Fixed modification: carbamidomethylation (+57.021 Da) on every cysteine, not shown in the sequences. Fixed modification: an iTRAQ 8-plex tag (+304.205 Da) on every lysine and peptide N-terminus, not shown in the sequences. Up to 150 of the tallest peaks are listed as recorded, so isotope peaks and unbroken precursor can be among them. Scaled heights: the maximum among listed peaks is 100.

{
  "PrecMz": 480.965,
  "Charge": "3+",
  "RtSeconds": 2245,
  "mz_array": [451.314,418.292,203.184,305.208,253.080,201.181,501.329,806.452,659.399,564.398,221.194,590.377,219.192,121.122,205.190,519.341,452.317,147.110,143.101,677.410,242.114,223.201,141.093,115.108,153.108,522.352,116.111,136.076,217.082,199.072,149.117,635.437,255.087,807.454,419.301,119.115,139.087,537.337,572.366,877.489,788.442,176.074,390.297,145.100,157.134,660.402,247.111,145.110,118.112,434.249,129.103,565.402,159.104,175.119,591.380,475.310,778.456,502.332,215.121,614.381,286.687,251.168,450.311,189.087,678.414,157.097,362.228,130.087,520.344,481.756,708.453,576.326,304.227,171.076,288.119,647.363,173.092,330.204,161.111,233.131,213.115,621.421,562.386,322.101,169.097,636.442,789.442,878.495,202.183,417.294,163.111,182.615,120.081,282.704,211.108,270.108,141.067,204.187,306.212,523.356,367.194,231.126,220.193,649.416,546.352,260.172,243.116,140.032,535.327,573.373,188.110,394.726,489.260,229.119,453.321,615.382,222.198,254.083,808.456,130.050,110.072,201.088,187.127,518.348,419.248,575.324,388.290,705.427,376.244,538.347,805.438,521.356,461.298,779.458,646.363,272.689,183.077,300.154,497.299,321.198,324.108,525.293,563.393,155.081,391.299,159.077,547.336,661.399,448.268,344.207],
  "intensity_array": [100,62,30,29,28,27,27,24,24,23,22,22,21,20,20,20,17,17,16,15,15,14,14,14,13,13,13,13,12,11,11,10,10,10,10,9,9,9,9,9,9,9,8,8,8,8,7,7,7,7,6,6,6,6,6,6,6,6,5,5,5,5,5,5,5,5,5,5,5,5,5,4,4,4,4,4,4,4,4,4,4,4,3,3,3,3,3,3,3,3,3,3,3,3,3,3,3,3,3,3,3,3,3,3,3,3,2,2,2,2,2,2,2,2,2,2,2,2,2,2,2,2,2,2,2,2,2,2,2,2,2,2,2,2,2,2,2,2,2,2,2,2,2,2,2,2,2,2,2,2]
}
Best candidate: ITASEALK - 99%
Matched intensity: 45%
Bonds covered: 7 of 7
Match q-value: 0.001
Residues whose order the peaks leave open: none
Assigned peaks: 451.314 is y(1), 564.398 is y(2), 282.704 is y(2)²⁺, 635.437 is y(3), 418.292 is b(1), 519.341 is b(2), 590.377 is b(3), 677.410 is b(4), 806.452 is b(5), 877.489 is b(6), 501.329 is b(2)-H2O, 572.366 is b(3)-H2O, 659.399 is b(4)-H2O, 788.442 is b(5)-H2O, 390.297 is a(1), 562.386 is a(3), 649.416 is a(4), 778.456 is a(5), 270.108 is internal ASE-H2O, 288.119 is internal ASE, 115.108 is tag reporter, 116.111 is tag reporter, 118.112 is tag reporter, 119.115 is tag reporter, 121.122 is tag reporter, 391.299 is a(1) isotope, 452.317 is y(1) isotope, 453.321 is y(1) 2nd isotope, 502.332 is b(2)-H2O isotope, 520.344 is b(2) isotope, 563.393 is a(3) isotope, 565.402 is y(2) isotope, 573.373 is b(3)-H2O isotope, 591.380 is b(3) isotope, 636.442 is y(3) isotope, 660.402 is b(4)-H2O isotope, 678.414 is b(4) isotope, 779.458 is a(5) isotope, 789.442 is b(5)-H2O isotope, 807.454 is b(5) isotope, 808.456 is b(5) 2nd isotope, 878.495 is b(6) isotope

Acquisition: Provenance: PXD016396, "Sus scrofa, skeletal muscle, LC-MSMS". The sample was obtained from Sus scrofa domesticus. Recorded for this sample: run type: fraction series; strain: Duroc x Landrace x Large White crossbred; material: longissimus dorsi skeletal muscle; multiplexed diets: control (1.31% lysine), lysine deficiency (0.83% lysine), lysine rescue, pooled reference; fraction: 12. Proteolysis was carried out with trypsin. Instrument = Orbitrap Fusion; fragmentation = HCD.